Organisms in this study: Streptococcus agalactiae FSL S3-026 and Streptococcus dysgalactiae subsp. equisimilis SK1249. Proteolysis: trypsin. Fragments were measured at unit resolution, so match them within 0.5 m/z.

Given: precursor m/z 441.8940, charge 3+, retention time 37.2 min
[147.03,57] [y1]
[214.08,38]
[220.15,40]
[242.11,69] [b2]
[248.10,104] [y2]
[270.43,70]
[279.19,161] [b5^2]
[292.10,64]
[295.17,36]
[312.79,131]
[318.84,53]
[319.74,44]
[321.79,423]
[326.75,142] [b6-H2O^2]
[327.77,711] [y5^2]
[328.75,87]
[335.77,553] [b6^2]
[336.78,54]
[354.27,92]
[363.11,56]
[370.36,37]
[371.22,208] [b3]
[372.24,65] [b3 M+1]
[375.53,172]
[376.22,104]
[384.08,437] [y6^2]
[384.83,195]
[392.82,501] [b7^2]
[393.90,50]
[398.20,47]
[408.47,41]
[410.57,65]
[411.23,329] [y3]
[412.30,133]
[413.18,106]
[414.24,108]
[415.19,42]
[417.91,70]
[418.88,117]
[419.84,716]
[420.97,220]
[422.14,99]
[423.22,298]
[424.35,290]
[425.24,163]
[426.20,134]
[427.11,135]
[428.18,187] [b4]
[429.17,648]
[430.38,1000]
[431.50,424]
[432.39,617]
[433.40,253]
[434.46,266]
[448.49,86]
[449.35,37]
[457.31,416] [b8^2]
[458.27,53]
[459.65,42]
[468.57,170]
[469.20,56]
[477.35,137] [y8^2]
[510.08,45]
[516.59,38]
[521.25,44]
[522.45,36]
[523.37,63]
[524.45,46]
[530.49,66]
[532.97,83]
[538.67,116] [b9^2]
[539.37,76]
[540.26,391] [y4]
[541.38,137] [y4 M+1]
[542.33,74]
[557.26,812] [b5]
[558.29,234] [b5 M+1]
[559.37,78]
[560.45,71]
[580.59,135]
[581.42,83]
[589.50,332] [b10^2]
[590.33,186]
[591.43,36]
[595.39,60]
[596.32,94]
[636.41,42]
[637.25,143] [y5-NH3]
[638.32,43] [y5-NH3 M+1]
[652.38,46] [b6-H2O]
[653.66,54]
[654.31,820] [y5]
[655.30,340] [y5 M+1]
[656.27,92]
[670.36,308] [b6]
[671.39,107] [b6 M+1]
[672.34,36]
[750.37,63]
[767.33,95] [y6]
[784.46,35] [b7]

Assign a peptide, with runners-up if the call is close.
{"KLEGEINEYTK": "high, 90%"}

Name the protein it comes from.
Uncharacterized protein (NCTC9828_02205, A0AB74H7F6, Streptococcus agalactiae), residues 163 to 173.

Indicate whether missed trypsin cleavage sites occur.
Cleavage did not occur after K1; the total is 1.

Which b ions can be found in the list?
b2, b3, b4, b5, b6, b7, b8, b9 and b10.